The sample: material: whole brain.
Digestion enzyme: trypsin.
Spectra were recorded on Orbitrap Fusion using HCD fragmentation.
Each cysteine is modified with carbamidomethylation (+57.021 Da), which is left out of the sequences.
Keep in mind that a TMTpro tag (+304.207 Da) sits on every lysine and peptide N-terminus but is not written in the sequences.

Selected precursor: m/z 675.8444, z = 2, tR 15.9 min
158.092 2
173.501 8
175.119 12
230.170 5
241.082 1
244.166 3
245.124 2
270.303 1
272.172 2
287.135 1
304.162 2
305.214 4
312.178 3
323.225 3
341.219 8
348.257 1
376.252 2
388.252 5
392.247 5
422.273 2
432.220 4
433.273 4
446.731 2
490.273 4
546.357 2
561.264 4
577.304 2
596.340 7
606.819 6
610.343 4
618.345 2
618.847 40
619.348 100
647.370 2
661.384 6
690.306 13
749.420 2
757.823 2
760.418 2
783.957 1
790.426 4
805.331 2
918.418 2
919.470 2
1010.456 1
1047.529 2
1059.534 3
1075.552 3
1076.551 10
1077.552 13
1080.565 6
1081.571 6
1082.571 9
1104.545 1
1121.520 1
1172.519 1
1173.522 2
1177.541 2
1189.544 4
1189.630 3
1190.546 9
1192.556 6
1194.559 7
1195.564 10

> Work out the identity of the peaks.
690.306,y5
175.119,y1
661.384,b3
433.273,b1
305.214,whole tag
432.220,y3
561.264,y4
790.426,b4
546.357,b2
918.418,y7
805.331,y6
919.470,b5
1047.529,b6
304.162,y2
158.092,y1-NH3
287.135,y2-NH3

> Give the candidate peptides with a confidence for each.
QLDEEQER 99%

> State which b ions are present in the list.
b1, b2, b3, b4, b5 and b6.